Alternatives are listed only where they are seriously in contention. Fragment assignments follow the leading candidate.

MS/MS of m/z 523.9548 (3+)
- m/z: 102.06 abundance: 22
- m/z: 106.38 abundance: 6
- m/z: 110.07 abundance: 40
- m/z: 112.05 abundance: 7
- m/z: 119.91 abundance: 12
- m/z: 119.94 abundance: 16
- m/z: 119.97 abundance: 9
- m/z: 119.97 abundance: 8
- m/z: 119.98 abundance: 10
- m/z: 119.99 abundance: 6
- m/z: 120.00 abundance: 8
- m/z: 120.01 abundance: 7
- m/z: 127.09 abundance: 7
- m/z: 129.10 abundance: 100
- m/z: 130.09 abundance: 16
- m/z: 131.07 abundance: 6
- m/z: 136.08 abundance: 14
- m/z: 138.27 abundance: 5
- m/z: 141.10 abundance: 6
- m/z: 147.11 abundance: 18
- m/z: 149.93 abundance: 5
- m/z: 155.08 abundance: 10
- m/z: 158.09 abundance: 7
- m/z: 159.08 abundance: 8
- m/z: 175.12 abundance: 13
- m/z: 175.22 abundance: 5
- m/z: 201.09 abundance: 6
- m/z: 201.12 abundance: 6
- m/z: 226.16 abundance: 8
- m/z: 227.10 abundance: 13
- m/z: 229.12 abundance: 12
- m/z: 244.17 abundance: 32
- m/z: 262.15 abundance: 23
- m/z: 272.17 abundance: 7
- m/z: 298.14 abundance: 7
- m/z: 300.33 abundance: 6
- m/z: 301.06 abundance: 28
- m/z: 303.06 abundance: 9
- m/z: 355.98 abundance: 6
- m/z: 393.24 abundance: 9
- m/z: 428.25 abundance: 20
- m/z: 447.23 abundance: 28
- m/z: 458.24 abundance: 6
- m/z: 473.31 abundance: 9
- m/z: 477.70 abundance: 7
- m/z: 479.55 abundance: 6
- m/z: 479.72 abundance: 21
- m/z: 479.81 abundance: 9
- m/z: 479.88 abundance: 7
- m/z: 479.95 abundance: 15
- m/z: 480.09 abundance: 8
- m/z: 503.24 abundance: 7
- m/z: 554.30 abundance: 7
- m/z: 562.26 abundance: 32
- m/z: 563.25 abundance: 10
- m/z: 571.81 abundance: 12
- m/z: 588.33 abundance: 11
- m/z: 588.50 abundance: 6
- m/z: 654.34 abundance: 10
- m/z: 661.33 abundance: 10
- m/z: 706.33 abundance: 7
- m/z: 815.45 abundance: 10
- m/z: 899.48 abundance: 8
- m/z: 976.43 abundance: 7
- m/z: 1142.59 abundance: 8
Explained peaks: [(147.11, "y1"), (244.17, "y2"), (473.31, "y4"), (588.33, "y5"), (815.45, "y7"), (1142.59, "y10"), (571.81, "y10^2"), (428.25, "b4"), (654.34, "b6"), (129.10, "y1-H2O"), (130.09, "y1-NH3"), (226.16, "y2-H2O"), (899.48, "y8-NH3"), (102.06, "immonium E")]
Call: KVEAPETNIDKTPK
How sure: 99%
Alternative assignments: -
Molecular formula: C68H116N18O24; Precursor error: +1.0 ppm; Intensity explained: 35%; Bond coverage: 7 of 13; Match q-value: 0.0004; Measured neutral mass: 1568.843 Da; Residues the ladder does not order: K1-A4, P5-E6, N8-I9, K11-T12

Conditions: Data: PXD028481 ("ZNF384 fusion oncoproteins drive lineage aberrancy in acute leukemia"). Biological source: Homo sapiens. Proteolysis was carried out with trypsin. Fragment spectra were generated by HCD and measured on Q Exactive.